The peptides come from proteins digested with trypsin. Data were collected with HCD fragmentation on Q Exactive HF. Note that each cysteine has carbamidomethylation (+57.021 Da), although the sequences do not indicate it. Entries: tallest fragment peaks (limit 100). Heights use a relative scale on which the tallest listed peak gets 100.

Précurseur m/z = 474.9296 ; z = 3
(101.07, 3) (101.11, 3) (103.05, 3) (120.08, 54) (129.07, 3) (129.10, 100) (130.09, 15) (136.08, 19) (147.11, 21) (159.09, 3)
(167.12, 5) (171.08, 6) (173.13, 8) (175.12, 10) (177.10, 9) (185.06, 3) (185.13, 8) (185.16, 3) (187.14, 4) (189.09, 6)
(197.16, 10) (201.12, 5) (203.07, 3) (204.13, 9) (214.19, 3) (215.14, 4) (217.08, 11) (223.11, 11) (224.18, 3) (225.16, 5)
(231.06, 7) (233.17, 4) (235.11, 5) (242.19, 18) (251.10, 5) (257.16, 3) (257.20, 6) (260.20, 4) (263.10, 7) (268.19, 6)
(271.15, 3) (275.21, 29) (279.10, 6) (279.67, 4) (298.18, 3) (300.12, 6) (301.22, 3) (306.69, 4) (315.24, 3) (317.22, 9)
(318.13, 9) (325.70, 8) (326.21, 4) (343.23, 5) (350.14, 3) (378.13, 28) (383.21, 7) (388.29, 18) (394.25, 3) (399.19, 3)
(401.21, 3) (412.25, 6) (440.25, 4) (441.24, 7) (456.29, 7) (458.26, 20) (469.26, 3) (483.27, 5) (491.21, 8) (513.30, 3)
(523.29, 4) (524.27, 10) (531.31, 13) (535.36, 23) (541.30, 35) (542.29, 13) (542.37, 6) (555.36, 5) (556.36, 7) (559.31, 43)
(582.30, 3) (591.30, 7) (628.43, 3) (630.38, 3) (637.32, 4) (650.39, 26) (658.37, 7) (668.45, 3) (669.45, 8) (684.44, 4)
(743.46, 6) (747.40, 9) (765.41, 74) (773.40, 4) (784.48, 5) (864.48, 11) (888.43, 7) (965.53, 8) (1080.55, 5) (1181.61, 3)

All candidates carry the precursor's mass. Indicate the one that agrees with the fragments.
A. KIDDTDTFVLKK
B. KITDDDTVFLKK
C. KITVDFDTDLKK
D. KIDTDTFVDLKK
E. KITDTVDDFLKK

The peptide is KITDTVDDFLKK (E).

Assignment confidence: very likely
What each peak is: 101.11 [a1], 120.08 [F immonium], 129.10 [y1-H2O], 130.09 [y1-NH3], 147.11 [y1], 173.13 [int(TV-CO)], 187.14 [int(IT-CO)], 189.09 [int(TD-CO)], 201.12 [int(TV)], 203.07 [int(DD-CO)], 214.19 [a2], 215.14 [int(IT)], 217.08 [int(TD)], 224.18 [b2-H2O], 225.16 [b2-NH3], 231.06 [int(DD)], 235.11 [int(DF-CO)], 242.19 [b2], 257.20 [y2-H2O], 263.10 [int(DF)], 268.19 [y4^2], 271.15 [b5-H2O^2], 275.21 [y2], 300.12 [int(TDT-H2O)], 315.24 [a3], 318.13 [int(TDT)], 325.70 [y5^2], 326.21 [b3-NH3], 343.23 [b3], 378.13 [int(DDF)], 383.21 [y6^2], 388.29 [y3], 440.25 [b4-H2O], 441.24 [b4-NH3], 458.26 [b4], 469.26 [prec-NH3^3], 483.27 [y8^2], 491.21 [int(DDFL)], 531.31 [a5], 535.36 [y4], 541.30 [b5-H2O], 559.31 [b5], 582.30 [y10-H2O^2], 591.30 [y10^2], 630.38 [a6], 650.39 [y5], 658.37 [b6], 747.40 [y6-H2O], 765.41 [y6], 773.40 [b7], 864.48 [y7], 888.43 [b8], 965.53 [y8], 1080.55 [y9], 1181.61 [y10]